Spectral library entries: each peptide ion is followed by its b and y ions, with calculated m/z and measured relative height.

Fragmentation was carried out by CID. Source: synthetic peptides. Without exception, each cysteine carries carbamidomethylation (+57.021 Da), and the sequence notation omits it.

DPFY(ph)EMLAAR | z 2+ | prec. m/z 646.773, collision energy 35
213.087: 4 "b2"
246.156: 15 "y2"
317.193: 44 "y3"
345.684: 12 "y6++"
360.155: 16 "b3"
430.277: 33 "y4"
467.199: 5 "y7++"
540.733: 100 "y8++"
561.318: 38 "y5"
589.259: 72 "y9++"
603.185: 54 "b4"
690.360: 44 "y6"
732.228: 22 "b5"
863.268: 15 "b6"
933.390: 46 "y7"
976.352: 39 "b7"
1047.389: 23 "b8"
1080.458: 16 "y8"
1118.426: 25 "b9"

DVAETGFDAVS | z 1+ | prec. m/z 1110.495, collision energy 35
573.251: 2 "b6"
696.320: 3 "y7"
720.320: 5 "b7"
825.362: 3 "y8"
835.347: 3 "b8"
896.400: 3 "y9"
906.384: 25 "b9"
1005.452: 100 "b10"

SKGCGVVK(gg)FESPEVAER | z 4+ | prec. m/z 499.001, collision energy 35
175.119: 2 "y1"
188.103: 1 "y3++"
237.637: 19 "y4++"
304.162: 13 "y2"
350.685: 60 "y6++"
375.199: 81 "y3"
394.201: 5 "y7++"
402.869: 2 "b10+++"
431.880: 7 "b11+++"
433.186: 1 "b4"
458.722: 9 "y8++"
464.231: 7 "b12+++"
465.745: 3 "b8++"
474.267: 75 "y4"
490.208: 31 "b5"
507.245: 21 "b13+++"
539.279: 2 "b9++"
540.268: 42 "b14+++"
563.947: 13 "b15+++"
589.276: 1 "b6"
603.310: 34 "y5"
606.961: 1 "b16+++"
647.316: 100 "b11++"
653.325: 1 "y10++"
695.843: 2 "b12++"
700.362: 5 "y6"
752.394: 3 "y12++"
760.364: 99 "b13++"
809.898: 8 "b14++"

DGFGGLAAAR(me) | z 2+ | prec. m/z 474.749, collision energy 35
173.056: 1 "b2"
189.135: 5 "y1"
260.172: 16 "y2"
320.124: 30 "b3"
331.209: 42 "y3"
377.146: 26 "b4"
388.724: 33 "y8++"
402.246: 95 "y4"
417.235: 3 "y9++"
434.167: 10 "b5"
515.330: 19 "y5"
547.251: 47 "b6"
572.352: 40 "y6"
618.288: 22 "b7"
629.373: 100 "y7"
689.325: 12 "b8"
760.362: 5 "b9"
776.441: 3 "y8"

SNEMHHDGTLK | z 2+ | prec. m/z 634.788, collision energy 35
202.082: 17 "b2"
260.197: 17 "y2"
331.125: 41 "b3"
361.245: 14 "y3"
404.209: 21 "y7++"
418.266: 59 "y4"
462.165: 14 "b4"
469.729: 21 "y8++"
505.193: 38 "b9++"
533.293: 55 "y5"
534.251: 52 "y9++"
561.735: 41 "b10++"
591.272: 28 "y10++"
599.224: 100 "b5"
670.352: 100 "y6"
736.283: 31 "b6"
807.411: 97 "y7"
851.310: 83 "b7"
908.332: 10 "b8"
938.451: 45 "y8"
1009.379: 45 "b9"
1067.494: 7 "y9"
1122.463: 45 "b10"

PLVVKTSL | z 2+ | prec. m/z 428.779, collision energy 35
211.144: 48 "b2"
219.134: 2 "y2"
310.213: 17 "b3"
320.182: 2 "y3"
363.231: 4 "b7++"
409.281: 5 "b4"
448.277: 9 "y4"
537.376: 2 "b5"
547.345: 35 "y5"
638.424: 2 "b6"
646.413: 100 "y6"
725.456: 2 "b7"
759.497: 13 "y7"

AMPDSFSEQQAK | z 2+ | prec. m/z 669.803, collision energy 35
568.765: 100 "y10++"
649.265: 1 "b6"
690.342: 3 "y6"
837.410: 1 "y7"
924.442: 1 "y8"
1136.522: 7 "y10"

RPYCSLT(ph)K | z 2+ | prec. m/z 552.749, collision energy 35
254.161: 87 "b2"
328.127: 4 "y2"
344.640: 2 "y5++"
389.189: 2 "b6++"
417.224: 5 "b3"
426.172: 1 "y6++"
441.211: 2 "y3"
474.698: 7 "y7++"
479.696: 3 "b7++"
528.243: 14 "y4"
577.255: 4 "b4"
664.287: 2 "b5"
688.274: 8 "y5"
777.371: 30 "b6"
851.337: 100 "y6"
948.390: 4 "y7"
958.385: 2 "b7"

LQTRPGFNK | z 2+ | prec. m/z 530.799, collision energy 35
242.150: 18 "b2"
261.156: 9 "y2"
327.190: 1 "b6++"
343.198: 4 "b3"
400.724: 1 "b7++"
408.224: 2 "y3"
410.227: 9 "y7++"
457.746: 12 "b8++"
465.246: 21 "y4"
474.257: 33 "y8++"
499.299: 67 "b4"
562.298: 50 "y5"
653.373: 4 "b6"
718.399: 13 "y6"
800.441: 30 "b7"
819.447: 100 "y7"
914.484: 40 "b8"
947.506: 5 "y8"

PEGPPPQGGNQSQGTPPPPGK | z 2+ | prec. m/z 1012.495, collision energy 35
301.187: 3 "y3"
381.177: 2 "b4"
398.240: 31 "y4"
483.256: 1 "y10++"
495.293: 20 "y5"
575.282: 4 "b6"
592.345: 100 "y6"
632.818: 2 "y13++"
661.328: 3 "y14++"
693.393: 1 "y7"
703.341: 14 "b7"
750.414: 7 "y8"
760.362: 4 "b8"
773.884: 2 "y16++"
817.384: 5 "b9"
822.410: 22 "y17++"
870.937: 87 "y18++"
878.473: 11 "y9"
899.448: 97 "y19++"
931.427: 13 "b10"
963.969: 17 "y20++"
965.505: 14 "y10"
1059.485: 5 "b11"
1093.564: 5 "y11"
1146.517: 5 "b12"
1207.607: 11 "y12"
1264.628: 15 "y13"
1274.576: 15 "b13"
1321.650: 22 "y14"
1331.597: 2 "b14"
1432.645: 56 "b15"
1449.708: 2 "y15"
1529.698: 5 "b16"
1546.761: 7 "y16"
1626.751: 8 "b17"
1643.814: 7 "y17"
1797.888: 4 "y19"

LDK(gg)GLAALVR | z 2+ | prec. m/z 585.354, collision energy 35
175.119: 3 "y1"
274.187: 8 "y2"
356.703: 1 "b6++"
387.271: 14 "y3"
448.764: 1 "b8++"
458.309: 18 "y4"
471.256: 100 "b3"
528.278: 41 "b4"
529.346: 40 "y5"
641.362: 13 "b5"
642.430: 13 "y6"
699.451: 54 "y7"
712.399: 9 "b6"
783.436: 7 "b7"
896.520: 6 "b8"
941.589: 3 "y8"
995.588: 7 "b9"
1056.616: 1 "y9"